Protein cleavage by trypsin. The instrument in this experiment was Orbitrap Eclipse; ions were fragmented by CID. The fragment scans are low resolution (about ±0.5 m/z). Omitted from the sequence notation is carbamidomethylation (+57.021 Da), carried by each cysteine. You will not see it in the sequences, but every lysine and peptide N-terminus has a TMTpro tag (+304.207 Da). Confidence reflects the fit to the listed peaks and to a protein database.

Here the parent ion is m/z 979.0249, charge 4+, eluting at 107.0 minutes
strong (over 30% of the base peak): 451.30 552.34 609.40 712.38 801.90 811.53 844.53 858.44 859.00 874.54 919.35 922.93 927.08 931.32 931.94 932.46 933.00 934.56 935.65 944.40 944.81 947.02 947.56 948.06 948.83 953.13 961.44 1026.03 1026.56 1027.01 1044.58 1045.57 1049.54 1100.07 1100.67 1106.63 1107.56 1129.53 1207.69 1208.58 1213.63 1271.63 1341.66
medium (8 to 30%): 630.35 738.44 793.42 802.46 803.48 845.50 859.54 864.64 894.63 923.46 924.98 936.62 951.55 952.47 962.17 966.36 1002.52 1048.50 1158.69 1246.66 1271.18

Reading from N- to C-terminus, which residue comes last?
K, that is, lysine.

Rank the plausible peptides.
IAANEAGINTLDDLFTGPTAVAFVTGDPVESAK (near certain)

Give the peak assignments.
451.30 -> y1, 609.40 -> y3, 630.35 -> b10²⁺, 738.44 -> y4, 874.54 -> b6, 934.56 -> y6, 935.65 -> y6 iso1, 947.02 -> y16²⁺, 1002.52 -> b17-H2O²⁺ or b17-NH3²⁺, 1026.03 -> y18²⁺, 1044.58 -> b8, 1045.57 -> b8 iso1, 1049.54 -> y7, 1100.07 -> y19²⁺, 1106.63 -> y8, 1107.56 -> y8 iso1, 1158.69 -> b9, 1207.69 -> y9, 1208.58 -> y9 iso1, 1213.63 -> y21²⁺, 1271.63 -> y22²⁺

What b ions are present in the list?
b6, b8, b9 and b10.